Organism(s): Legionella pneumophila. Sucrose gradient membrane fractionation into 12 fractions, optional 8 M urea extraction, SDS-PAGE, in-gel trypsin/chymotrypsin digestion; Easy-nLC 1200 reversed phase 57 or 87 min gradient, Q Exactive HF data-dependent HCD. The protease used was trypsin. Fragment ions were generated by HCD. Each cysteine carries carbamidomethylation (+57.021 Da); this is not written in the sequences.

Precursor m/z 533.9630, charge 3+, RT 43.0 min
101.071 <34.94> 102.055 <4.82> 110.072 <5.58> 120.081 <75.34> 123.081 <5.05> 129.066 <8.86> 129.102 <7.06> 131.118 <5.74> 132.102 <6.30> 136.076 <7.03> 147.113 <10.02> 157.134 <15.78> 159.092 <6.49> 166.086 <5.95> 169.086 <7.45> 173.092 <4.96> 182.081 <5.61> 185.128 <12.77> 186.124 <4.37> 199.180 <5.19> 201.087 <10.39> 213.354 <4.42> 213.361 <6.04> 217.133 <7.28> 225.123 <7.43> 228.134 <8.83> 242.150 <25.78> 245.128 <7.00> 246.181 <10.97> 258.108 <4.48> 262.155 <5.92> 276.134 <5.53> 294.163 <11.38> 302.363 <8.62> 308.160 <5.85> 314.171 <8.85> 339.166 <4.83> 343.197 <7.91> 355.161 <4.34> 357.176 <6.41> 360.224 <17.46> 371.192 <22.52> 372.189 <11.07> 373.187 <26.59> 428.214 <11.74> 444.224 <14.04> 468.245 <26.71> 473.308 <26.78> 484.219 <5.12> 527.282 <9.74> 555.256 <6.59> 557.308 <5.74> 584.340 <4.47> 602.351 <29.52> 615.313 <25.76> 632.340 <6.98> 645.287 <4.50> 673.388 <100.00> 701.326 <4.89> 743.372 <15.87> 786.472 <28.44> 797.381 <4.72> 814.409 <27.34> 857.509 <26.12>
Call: IQEPFQAIAELNVK
Probability correct: 99%
Molecular formula: C73H118N18O22 | Calculated monoisotopic mass: 1598.8668 Da | Mass error: +0.2 ppm | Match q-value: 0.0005 | Precursor neutral mass: 1598.867 Da | Residues whose order the peaks leave open: I1-Q2
Peak assignments:
101.071 <34.94>(imm Q) 102.055 <4.82>(imm E) 110.072 <5.58>(?) 120.081 <75.34>(imm F) 123.081 <5.05>(?) 129.066 <8.86>(?) 129.102 <7.06>(y1-H2O) 131.118 <5.74>(?) 132.102 <6.30>(?) 136.076 <7.03>(?) 147.113 <10.02>(y1) 157.134 <15.78>(internal AI-CO) 159.092 <6.49>(?) 166.086 <5.95>(?) 169.086 <7.45>(?) 173.092 <4.96>(internal AE-CO) 182.081 <5.61>(?) 185.128 <12.77>(internal AI) 186.124 <4.37>(?) 199.180 <5.19>(?) 201.087 <10.39>(internal AE) 213.354 <4.42>(?) 213.361 <6.04>(?) 217.133 <7.28>(internal PF-CO) 225.123 <7.43>(b2-NH3) 228.134 <8.83>(internal LN) 242.150 <25.78>(b2) 245.128 <7.00>(internal PF) 246.181 <10.97>(y2) 258.108 <4.48>(internal QE) 262.155 <5.92>(?) 276.134 <5.53>(internal FQ) 294.163 <11.38>(?) 302.363 <8.62>(?) 308.160 <5.85>(?) 314.171 <8.85>(internal IAE) 339.166 <4.83>(internal ELN-H2O) 343.197 <7.91>(a3) 355.161 <4.34>(internal QEP) 357.176 <6.41>(internal ELN) 360.224 <17.46>(y3) 371.192 <22.52>(b3) 372.189 <11.07>(?) 373.187 <26.59>(internal PFQ) 428.214 <11.74>(internal AELN) 444.224 <14.04>(internal PFQA) 468.245 <26.71>(b4) 473.308 <26.78>(y4) 484.219 <5.12>(?) 527.282 <9.74>(?) 555.256 <6.59>(?) 557.308 <5.74>(internal PFQAI) 584.340 <4.47>(y5-H2O) 602.351 <29.52>(y5) 615.313 <25.76>(b5) 632.340 <6.98>(?) 645.287 <4.50>(?) 673.388 <100.00>(y6) 701.326 <4.89>(?) 743.372 <15.87>(b6) 786.472 <28.44>(y7) 797.381 <4.72>(b7-NH3) 814.409 <27.34>(b7) 857.509 <26.12>(y8)